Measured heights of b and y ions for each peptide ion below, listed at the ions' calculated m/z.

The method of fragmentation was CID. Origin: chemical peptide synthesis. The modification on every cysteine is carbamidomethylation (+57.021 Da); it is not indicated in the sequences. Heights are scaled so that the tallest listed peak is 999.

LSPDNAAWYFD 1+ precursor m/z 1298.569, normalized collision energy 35
598.28: 60 [b6]
630.26: 60 [y4]
669.32: 90 [b7]
701.29: 20 [y5]
772.33: 40 [y6]
855.40: 280 [b8]
886.37: 70 [y7]
1001.40: 859 [y8]
1018.46: 450 [b9]
1098.45: 999 [y9]
1165.53: 669 [b10]
1185.48: 50 [y10]

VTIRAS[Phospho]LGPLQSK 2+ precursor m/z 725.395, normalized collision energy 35
234.14: 240 [y2]
314.21: 60 [b3]
315.18: 40 [y6²⁺]
354.68: 40 [b6²⁺]
362.20: 160 [y3]
371.73: 30 [y7²⁺]
439.73: 270 [b8²⁺]
455.23: 40 [y8²⁺]
470.31: 440 [b4]
475.29: 50 [y4]
488.25: 60 [b9²⁺]
490.74: 40 [y9²⁺]
541.35: 380 [b5]
544.80: 80 [b10²⁺]
568.79: 180 [y10²⁺]
572.34: 420 [y5]
608.83: 220 [b11²⁺]
625.34: 999 [y11²⁺]
629.36: 809 [y6]
652.34: 210 [b12²⁺]
675.86: 679 [y12²⁺]
708.34: 719 [b6]
742.45: 649 [y7]
821.43: 150 [b7]
878.45: 280 [b8]
909.44: 270 [y8]
975.50: 50 [b9]
980.48: 110 [y9]
1088.59: 240 [b10]
1136.58: 180 [y10]
1216.64: 320 [b11]
1249.67: 10 [y11]
1303.68: 170 [b12]

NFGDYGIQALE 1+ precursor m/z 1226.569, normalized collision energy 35
434.17: 20 [b4]
460.24: 40 [y4]
573.32: 20 [y5]
597.23: 30 [b5]
630.35: 30 [y6]
654.25: 10 [b6]
767.34: 260 [b7]
793.41: 130 [y7]
895.39: 230 [b8]
908.44: 20 [y8]
965.46: 180 [y9]
966.43: 519 [b9]
1079.52: 999 [b10]
1112.53: 100 [y10]

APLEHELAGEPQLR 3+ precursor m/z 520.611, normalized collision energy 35
169.10: 10 [b2]
175.12: 20 [y1]
257.16: 320 [y4²⁺]
288.20: 30 [y2]
339.17: 30 [b6²⁺]
385.71: 70 [y7²⁺]
395.71: 290 [b7²⁺]
411.22: 10 [b4]
416.26: 50 [y3]
431.23: 180 [b8²⁺]
442.25: 30 [y8²⁺]
459.74: 80 [b9²⁺]
506.77: 20 [y9²⁺]
513.31: 999 [y4]
548.28: 30 [b5]
572.79: 10 [b11²⁺]
575.30: 10 [y10²⁺]
636.81: 20 [b12²⁺]
639.83: 40 [y11²⁺]
642.36: 70 [y5]
677.33: 50 [b6]
693.36: 40 [b13²⁺]
696.37: 280 [y12²⁺]
699.38: 350 [y6]
744.89: 90 [y13²⁺]
770.42: 170 [y7]
790.41: 160 [b7]
861.45: 100 [b8]
883.50: 10 [y8]
918.47: 40 [b9]
1047.51: 90 [b10]

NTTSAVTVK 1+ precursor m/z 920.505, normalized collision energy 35
317.15: 104 [b3]
347.23: 999 [y3]
404.18: 83 [b4]
446.30: 562 [y4]
475.21: 229 [b5]
517.33: 500 [y5]
574.28: 500 [b6]
604.37: 583 [y6]
675.33: 603 [b7]
705.41: 520 [y7]
774.40: 458 [b8]
806.46: 229 [y8]

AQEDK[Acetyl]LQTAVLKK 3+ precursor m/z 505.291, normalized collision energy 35
200.10: 80 [b2]
329.15: 10 [b3]
330.23: 10 [y6²⁺]
444.17: 10 [b4]
487.36: 80 [y4]
535.85: 30 [y9²⁺]
558.40: 10 [y5]
593.36: 110 [y10²⁺]
614.28: 10 [b5]
657.89: 999 [y11²⁺]
659.45: 50 [y6]
721.91: 10 [y12²⁺]
727.36: 10 [b6]